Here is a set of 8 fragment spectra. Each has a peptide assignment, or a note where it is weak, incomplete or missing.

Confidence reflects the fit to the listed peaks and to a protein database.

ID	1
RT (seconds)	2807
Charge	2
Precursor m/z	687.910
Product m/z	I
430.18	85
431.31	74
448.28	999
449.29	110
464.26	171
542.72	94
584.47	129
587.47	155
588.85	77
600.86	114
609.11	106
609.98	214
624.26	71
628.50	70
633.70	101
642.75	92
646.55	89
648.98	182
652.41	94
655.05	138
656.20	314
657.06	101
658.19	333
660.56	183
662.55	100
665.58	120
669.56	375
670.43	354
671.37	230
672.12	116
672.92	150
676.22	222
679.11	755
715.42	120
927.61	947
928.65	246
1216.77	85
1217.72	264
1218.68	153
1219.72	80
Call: [TMT6plex]-K[TMT6plex]QPDVSSR
Confidence in the match: high
Runners-up: none found
Cleavages seen: 4 of 7; Species: Homo sapiens; Residues the ladder does not order: P3-D4, V5-S7
Fragment annotation: 448.28 y4, 587.47 b1, 715.42 b2, 927.61 b4, 600.86 b7^2, 679.11 precursor-H2O^2, 449.29 y4+i, 928.65 b4+i

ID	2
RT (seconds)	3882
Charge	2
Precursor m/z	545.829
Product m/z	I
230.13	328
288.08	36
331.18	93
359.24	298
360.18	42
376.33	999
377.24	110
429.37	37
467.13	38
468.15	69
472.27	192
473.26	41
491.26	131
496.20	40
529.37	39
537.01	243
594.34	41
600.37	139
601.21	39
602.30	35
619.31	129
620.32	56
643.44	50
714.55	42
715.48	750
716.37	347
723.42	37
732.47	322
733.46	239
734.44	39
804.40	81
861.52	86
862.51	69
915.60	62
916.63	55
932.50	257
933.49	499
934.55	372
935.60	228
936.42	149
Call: [TMT6plex]-QNFLALR
Confidence in the match: high
Runners-up: none found
Cleavages seen: 3 of 6; Species: Homo sapiens; Residues the ladder does not order: N2-L4, L6-R7
Fragment annotation: 288.08 y2, 359.24 y3, 733.46 y6, 732.47 b4, 714.55 b4-H2O, 472.27 b2 or y4, 619.31 b3 or y5, 537.01 precursor-H2O^2, 360.18 y3+i, 734.44 y6+i

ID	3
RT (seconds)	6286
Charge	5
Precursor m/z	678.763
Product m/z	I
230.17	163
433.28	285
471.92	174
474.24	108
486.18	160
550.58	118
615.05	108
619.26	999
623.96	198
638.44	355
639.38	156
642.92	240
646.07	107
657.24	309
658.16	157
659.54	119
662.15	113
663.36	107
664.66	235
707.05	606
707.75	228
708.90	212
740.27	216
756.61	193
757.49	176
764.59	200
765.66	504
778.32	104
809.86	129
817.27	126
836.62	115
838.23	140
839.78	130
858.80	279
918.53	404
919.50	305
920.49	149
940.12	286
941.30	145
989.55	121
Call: [TMT6plex]-SQTSQNSHFAVLWYVHK[TMT6plex]PSDADGK[TMT6plex]
Confidence in the match: very high
Runners-up: none found
Cleavages seen: 11 of 23; Species: Homo sapiens; Residues the ladder does not order: S1-H8, V11-L12, P18-D20, A21-D22, G23-K24
Fragment annotation: 433.28 y2, 619.26 y4, 918.53 y7, 638.44 y8^2, 707.05 y9^2, 838.23 y11^2, 764.59 y16^3, 550.58 b8^2, 623.96 b9^2, 659.54 b10^2, 765.66 b12^2, 858.80 b13^2, 940.12 b14^2, 989.55 b15^2, 756.61 y10^2 or b12-H2O^2, 919.50 y7+i

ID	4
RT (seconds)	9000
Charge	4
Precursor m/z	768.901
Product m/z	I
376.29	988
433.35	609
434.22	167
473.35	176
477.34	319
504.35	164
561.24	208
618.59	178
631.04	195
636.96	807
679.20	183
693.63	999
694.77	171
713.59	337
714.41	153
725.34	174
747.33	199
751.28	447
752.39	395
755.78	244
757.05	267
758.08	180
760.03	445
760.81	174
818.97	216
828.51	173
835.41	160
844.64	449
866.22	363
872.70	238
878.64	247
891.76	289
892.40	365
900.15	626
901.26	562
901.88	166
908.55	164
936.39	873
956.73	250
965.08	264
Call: [TMT6plex]-FFQSFSDALIDEDPQAALEELTK[TMT6plex]
Confidence in the match: low
Runners-up: none found
Fragment annotation: 376.29 y1, 477.34 y2, 844.64 y13^2, 751.28 b11^2

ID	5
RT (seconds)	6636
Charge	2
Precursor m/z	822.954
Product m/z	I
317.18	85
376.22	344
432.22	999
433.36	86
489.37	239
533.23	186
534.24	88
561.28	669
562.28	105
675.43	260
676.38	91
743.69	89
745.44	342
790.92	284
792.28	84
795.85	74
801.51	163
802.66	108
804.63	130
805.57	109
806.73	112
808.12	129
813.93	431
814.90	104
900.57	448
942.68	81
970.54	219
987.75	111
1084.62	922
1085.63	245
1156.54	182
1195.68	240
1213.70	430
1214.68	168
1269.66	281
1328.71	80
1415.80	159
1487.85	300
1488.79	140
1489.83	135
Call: [TMT6plex]-SDEPSPQWLK[TMT6plex]
Confidence in the match: very high
Runners-up: none found
Cleavages seen: 8 of 9; Species: Homo sapiens; Residues the ladder does not order: P6-Q7
Fragment annotation: 376.22 y1, 489.37 y2, 675.43 y3, 900.57 y5, 987.75 y6, 1084.62 y7, 1213.70 y8, 1328.71 y9, 317.18 b1, 432.22 b2, 561.28 b3, 745.44 b5, 1156.54 b8, 1269.66 b9, 1195.68 y8-H2O, 533.23 a3, 970.54 b7 or y6-NH3, 813.93 precursor-H2O^2, 433.36 b2+i, 562.28 b3+i, 676.38 y3+i, 1085.63 y7+i, 1214.68 y8+i

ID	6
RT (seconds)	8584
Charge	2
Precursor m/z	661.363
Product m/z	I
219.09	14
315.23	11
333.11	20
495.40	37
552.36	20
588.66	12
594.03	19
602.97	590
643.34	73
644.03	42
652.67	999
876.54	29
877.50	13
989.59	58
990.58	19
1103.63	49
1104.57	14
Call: [TMT6plex]-FLAEDALNTV
Confidence in the match: high
Runners-up: none found
Cleavages seen: 3 of 9; Species: Homo sapiens; Residues the ladder does not order: F1-A6, T9-V10
Fragment annotation: 219.09 y2, 876.54 b6, 989.59 b7, 1103.63 b8, 315.23 y3-H2O, 652.67 precursor-H2O^2, 877.50 b6+i, 990.58 b7+i, 1104.57 b8+i

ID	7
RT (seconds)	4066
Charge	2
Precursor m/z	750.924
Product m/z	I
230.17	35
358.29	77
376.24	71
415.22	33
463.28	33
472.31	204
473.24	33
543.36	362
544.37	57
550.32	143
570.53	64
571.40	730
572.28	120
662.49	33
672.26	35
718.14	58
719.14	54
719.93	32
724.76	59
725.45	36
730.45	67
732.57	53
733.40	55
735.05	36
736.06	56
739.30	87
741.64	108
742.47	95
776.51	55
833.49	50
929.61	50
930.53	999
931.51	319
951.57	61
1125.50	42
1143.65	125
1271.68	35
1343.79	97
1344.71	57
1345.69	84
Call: [TMT6plex]-QGGVPGPESSK[TMT6plex]
Confidence in the match: very high
Runners-up: none found
Cleavages seen: 9 of 10; Species: Homo sapiens; Residues the ladder does not order: P7-E8
Fragment annotation: 376.24 y1, 463.28 y2, 550.32 y3, 776.51 y5, 833.49 y6, 930.53 y7, 1143.65 y10, 415.22 b2, 472.31 b3, 571.40 b4, 725.45 b6, 951.57 b8, 662.49 y4-NH3, 543.36 a4, 741.64 precursor-H2O^2, 473.24 b3+i, 572.28 b4+i, 931.51 y7+i

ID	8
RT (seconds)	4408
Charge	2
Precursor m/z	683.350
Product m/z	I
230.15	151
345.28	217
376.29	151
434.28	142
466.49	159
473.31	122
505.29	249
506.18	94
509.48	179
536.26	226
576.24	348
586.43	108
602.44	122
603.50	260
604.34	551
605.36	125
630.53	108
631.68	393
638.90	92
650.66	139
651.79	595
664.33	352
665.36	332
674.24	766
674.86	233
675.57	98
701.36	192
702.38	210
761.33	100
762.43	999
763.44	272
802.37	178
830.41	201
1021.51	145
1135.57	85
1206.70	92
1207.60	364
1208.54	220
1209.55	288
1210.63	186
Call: [TMT6plex]-DC[Carbamidomethyl]VPEC[Carbamidomethyl]K[TMT6plex]
Confidence in the match: very high
Runners-up: none found
Cleavages seen: 6 of 6; Species: Homo sapiens; Residues the ladder does not order: none
Fragment annotation: 376.29 y1, 536.26 y2, 762.43 y4, 1021.51 y6, 345.28 b1, 505.29 b2, 604.34 b3, 701.36 b4, 830.41 b5, 586.43 b3-H2O, 576.24 a3, 802.37 a5, 674.24 precursor-H2O^2, 506.18 b2+i, 605.36 b3+i, 763.44 y4+i

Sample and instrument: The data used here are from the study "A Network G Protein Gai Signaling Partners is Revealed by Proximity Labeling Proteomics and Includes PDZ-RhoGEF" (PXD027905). The sample comes from Homo sapiens. The sample was digested using trypsin. The instrument was Orbitrap Fusion, and the fragmentation method was CID. Fragment m/z values are accurate only to about 0.5.